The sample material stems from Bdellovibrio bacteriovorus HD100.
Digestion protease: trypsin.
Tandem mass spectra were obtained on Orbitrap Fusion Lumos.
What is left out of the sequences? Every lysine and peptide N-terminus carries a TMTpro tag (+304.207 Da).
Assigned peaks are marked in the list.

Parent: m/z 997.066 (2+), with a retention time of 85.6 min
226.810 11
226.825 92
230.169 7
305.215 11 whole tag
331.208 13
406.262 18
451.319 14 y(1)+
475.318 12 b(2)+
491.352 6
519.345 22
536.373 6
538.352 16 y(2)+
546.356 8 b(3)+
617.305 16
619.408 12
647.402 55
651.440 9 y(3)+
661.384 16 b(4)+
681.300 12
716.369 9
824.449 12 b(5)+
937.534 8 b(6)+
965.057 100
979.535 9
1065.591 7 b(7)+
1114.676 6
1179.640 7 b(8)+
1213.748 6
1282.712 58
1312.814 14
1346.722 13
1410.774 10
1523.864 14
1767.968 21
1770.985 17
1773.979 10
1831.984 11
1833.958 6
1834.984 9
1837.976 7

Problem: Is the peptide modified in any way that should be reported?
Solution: Modifications to report: none.

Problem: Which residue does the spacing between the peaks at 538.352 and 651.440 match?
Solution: The residue mass of leucine or isoleucine (L/I) is 113.084, which matches the gap of 113.088.

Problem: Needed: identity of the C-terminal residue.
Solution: K (lysine).

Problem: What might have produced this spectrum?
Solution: AVADYIQNYLSK, probability 99%

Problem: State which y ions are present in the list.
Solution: y1, y2 and y3.